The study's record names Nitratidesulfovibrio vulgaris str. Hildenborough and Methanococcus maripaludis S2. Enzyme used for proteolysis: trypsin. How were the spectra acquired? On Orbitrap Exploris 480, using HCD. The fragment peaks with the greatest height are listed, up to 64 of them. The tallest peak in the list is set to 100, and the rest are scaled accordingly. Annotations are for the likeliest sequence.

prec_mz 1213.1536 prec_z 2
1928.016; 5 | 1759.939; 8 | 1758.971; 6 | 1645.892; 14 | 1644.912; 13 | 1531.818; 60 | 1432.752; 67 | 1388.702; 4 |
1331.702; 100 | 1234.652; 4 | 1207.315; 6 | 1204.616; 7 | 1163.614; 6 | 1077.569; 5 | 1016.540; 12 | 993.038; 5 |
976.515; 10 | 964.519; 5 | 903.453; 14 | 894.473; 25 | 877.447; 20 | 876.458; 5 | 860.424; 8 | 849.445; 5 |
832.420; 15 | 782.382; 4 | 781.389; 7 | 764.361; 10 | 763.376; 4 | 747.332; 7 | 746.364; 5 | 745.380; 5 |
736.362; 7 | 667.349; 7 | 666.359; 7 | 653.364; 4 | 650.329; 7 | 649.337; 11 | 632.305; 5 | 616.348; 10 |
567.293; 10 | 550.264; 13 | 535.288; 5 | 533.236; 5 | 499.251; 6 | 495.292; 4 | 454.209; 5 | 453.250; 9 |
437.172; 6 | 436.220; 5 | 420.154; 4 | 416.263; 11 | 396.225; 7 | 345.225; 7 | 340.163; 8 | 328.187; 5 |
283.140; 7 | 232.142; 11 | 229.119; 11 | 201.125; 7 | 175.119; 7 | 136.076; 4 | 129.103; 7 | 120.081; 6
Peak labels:
- y13, 1331.702
- y14, 1432.752
- y15, 1531.818
- b9, 894.473
- b9-NH3, 877.447
- y8, 832.420
- y9, 903.453
- y16, 1644.912
- y10, 1016.540
- b2, 229.119
- y2, 232.142
- b7-H2O, 649.337
- y4, 416.263
- b8-NH3, 764.361
- y6, 616.348
- b10-NH3, 976.515
- int(NGPA), 340.163
- y3, 345.225
- parent-NH3^2+, 1204.616
- a2, 201.125
- b7, 667.349
- int(PANI), 396.225
- int(PAN), 283.140
- y13^2+, 666.359
- b8, 781.389
- y1, 175.119
- y11, 1163.614
- y17, 1758.971
- imm. F, 120.081
- b5, 499.251
- b3, 328.187
- y7, 745.380
- b9-H2O, 876.458
- b11-NH3, 1077.569
- y12, 1234.652
- b8-H2O, 763.376
- int(PANIV), 495.292
Interpretation: DLVNGPANIVTPAFLASEAEALGR, 0.99
Theoretical neutral mass: 2424.2649 Da
Intensity explained: 75%
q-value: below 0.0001
Taxon: Nitratidesulfovibrio vulgaris
Residues the ladder does not order: D1-L2, N4-G5, P6-A7, A19-E20